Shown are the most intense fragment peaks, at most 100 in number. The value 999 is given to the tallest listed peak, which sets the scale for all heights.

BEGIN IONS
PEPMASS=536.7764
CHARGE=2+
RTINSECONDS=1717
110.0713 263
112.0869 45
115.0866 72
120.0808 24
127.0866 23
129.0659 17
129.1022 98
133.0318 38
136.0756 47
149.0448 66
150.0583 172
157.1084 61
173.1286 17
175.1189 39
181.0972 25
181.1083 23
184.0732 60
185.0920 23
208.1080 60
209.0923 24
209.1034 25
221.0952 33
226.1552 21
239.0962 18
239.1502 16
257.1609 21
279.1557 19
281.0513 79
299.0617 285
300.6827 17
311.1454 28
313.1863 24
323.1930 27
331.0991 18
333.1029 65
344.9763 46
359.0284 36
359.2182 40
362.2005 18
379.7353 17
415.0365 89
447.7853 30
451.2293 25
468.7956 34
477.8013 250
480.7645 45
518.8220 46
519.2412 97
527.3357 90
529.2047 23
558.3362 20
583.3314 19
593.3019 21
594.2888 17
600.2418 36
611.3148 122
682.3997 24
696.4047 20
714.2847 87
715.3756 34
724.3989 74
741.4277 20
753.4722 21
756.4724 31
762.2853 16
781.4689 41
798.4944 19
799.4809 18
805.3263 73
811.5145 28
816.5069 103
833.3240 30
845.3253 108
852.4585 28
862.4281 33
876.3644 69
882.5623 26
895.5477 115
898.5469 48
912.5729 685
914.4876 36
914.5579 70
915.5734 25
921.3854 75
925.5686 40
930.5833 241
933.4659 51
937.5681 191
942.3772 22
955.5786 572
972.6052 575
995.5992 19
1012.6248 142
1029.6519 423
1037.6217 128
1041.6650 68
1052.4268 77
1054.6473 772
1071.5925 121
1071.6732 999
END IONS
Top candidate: KPQEQIQAM
Probability: 90%
Other candidates: none close
Chemical formula: C45H77N13O15S; Precursor mass error: -0.0 ppm; Intensity explained: 5%; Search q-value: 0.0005; Protein: HCLS1-binding protein 3 (HS1BP3, Q53T59); Observed mass: 1071.538 Da; Stretches of unproven order: K1-P2, Q3-Q5
Fragment matches: 150.0583: y1, 221.0952: y2, 226.1552: b2, 611.3148: b5, 724.3989: b6, 852.4585: b7, 593.3019: b5-H2O, 594.2888: b5-NH3, 696.4047: a6

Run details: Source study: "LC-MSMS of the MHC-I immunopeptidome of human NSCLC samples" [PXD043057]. Organism: Homo sapiens. Conditions of this sample: material: lung tumor tissue; clinical group: non-small cell lung carcinoma; extract: MHC class I immunoprecipitation (W6/32), eluted peptides. Prep note: protease digestion skipped. MS used: orbitrap.